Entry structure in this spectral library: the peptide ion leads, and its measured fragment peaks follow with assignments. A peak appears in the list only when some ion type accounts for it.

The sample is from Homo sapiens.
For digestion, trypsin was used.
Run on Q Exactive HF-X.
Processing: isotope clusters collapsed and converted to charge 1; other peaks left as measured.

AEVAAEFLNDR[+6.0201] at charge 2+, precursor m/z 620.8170
201.087 74 b2
201.123 5 internal EV-CO
229.120 3 internal EV
242.150 6 internal VAA
272.125 7 internal AAE
272.162 4 a3
277.120 4 internal EF
282.146 4 b3-H2O
300.156 32 b3
343.161 4 internal LND
343.201 3 a4
371.194 7 b4
393.185 9 y3-NH3
410.210 10 y3
523.296 14 y4
670.363 45 y5
781.393 7 y6-H2O
799.407 52 y6
870.443 83 y7
941.480 100 y8
1040.549 38 y9
Match confidence: confident

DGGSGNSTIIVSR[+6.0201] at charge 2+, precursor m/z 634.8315
202.083 9 a3
230.078 33 b3
259.104 8 internal SGN
268.172 45 y2
289.113 7 a4
299.099 18 b4-H2O
317.111 22 b4
356.122 10 b5-H2O
367.241 52 y3
471.149 8 b6-NH3
480.326 90 y4
593.410 53 y5
694.458 70 y6
763.484 8 y7-H2O
781.493 100 y7
878.504 8 y8-NH3
895.535 53 y8
935.533 15 y9-NH3
952.557 79 y9
1039.591 27 y10
Match confidence: confident

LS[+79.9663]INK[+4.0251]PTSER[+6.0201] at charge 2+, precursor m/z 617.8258
296.198 4 b3-H3PO4
410.241 5 b4-H3PO4
498.262 3 y4
595.316 100 y5
821.399 22 b7-NH3
841.480 27 y7
1023.591 8 y9-H3PO4
Match confidence: confident

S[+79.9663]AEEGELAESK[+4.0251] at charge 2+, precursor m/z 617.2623
215.139 59 internal EL-CO
238.170 30 y2
239.043 5 b2
243.134 27 internal EL
270.109 100 b3-H3PO4
300.155 4 internal GEL
316.114 5 internal EEG
349.201 11 y3-H2O
367.212 13 y3
368.084 8 b3
399.149 14 b4-H3PO4
438.249 22 y4
456.171 7 b5-H3PO4
551.333 22 y5
585.217 10 b6-H3PO4
737.400 57 y7
769.338 5 b8-H3PO4
848.432 17 y8-H2O
866.441 85 y8
977.476 9 y9-H2O
995.482 14 y9
Match confidence: confident